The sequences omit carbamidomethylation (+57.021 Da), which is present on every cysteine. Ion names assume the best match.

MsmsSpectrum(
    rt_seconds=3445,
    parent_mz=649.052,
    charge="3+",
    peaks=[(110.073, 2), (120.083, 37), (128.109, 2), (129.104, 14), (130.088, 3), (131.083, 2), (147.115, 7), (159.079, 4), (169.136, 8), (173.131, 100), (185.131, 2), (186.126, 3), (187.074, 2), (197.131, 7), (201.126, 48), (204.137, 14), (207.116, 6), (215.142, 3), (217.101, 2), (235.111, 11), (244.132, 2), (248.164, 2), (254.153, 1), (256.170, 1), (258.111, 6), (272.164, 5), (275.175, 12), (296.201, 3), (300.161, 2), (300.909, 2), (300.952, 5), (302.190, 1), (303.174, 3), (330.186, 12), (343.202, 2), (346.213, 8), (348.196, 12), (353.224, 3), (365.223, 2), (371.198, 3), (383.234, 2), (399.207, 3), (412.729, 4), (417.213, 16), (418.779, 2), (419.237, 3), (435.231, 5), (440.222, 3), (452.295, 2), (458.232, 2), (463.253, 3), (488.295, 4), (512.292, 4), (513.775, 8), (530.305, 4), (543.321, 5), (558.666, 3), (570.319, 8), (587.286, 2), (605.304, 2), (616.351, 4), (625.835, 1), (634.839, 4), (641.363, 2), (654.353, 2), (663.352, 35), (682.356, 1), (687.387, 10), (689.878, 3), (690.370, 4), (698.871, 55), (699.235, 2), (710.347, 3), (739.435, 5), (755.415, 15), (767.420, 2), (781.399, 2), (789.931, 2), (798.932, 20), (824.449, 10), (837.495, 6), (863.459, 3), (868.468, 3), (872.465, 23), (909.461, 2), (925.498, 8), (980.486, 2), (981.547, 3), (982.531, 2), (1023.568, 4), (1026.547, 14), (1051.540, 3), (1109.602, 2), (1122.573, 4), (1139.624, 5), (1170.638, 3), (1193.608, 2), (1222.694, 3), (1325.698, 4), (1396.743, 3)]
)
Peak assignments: 147.12 y1+, 543.32 y5+, 767.42 y7+, 868.47 y8+, 981.55 y9+, 1109.60 y10+, 1222.69 y11+, 739.44 y14++, 837.50 y16++, 558.67 y16+++, 159.08 b2+, 272.16 b3+, 129.10 y1-H2O+, 130.09 y1-NH3+, 244.13 y2-H2O+, 663.35 y6-NH3+, 254.15 b3-H2O+, 131.08 a2+, 110.07 imm(H)
Best match: SAIPVVGVLQLTSHPALDK, 90%
Modified residues: none | Elemental formula: C88H149N23O26 | Calculated mass: 1944.1044 Da | Explained intensity: 14% | Cleavages seen: 10 of 18 | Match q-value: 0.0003 | Organism: Carnobacterium maltaromaticum
Probably co-isolated: SIFSIAGEITTHAQAAAAGK (3+), giving 201.13 b2+, 204.14 y2+, 275.18 y3+, 346.21 y4+, 348.20 b3+, 435.23 b4+, 616.35 y7+, 687.39 y8+, 824.45 y9+, 925.50 y10+, 1026.55 y11+, 1325.70 y14+, 1396.74 y15+

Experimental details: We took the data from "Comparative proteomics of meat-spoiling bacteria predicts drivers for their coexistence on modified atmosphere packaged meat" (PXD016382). Sample details: material: bacterial cells; medium: meat simulation medium; time: exponential growth phase. Digestion enzyme: trypsin. Measured on Q Exactive HF-X (HCD).